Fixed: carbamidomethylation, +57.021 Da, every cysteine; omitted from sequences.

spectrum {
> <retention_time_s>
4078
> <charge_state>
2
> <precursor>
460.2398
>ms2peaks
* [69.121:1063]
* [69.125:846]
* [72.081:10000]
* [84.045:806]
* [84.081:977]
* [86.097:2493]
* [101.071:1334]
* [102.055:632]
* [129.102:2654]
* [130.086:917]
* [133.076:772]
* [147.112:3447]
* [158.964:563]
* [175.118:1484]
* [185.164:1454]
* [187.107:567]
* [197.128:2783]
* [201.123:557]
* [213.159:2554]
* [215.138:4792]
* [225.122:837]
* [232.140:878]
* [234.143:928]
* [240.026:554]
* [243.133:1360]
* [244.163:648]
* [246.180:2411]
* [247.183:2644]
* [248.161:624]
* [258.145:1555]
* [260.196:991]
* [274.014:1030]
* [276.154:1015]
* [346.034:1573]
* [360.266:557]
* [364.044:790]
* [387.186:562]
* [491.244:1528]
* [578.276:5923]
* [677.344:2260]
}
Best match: ELVSSQEK (0.99)
PTMs: none; Calculated monoisotopic mass: 918.4658 Da; Bonds covered: 5 of 7; Source protein: Coronin-1C-A (coro1ca, B0R0D7); Residues: 453-460; Taxon: Danio rerio; Neutral mass: 918.465 Da
Fragment ions:
72.081	immonium V
578.276	y5
215.138	a2
147.112	y1
129.102	y1-H2O
213.159	int LV
86.097	immonium L/I
677.344	y6
258.145	y2-H2O
491.244	y4
185.164	int LV-CO
243.133	b2
101.071	immonium Q
276.154	y2
84.081	immonium K-NH3
130.086	y1-NH3
225.122	b2-H2O
84.045	immonium E-H2O
102.055	a1
187.107	int VS
387.186	y3-NH3

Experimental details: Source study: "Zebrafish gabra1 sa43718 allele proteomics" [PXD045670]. Species sampled: Danio rerio. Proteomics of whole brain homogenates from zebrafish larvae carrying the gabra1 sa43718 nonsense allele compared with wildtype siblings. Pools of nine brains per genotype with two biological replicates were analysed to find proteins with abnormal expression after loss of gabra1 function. Experimental condition: material: whole brain homogenate. enzyme=trypsin. Spectrometer: Q Exactive.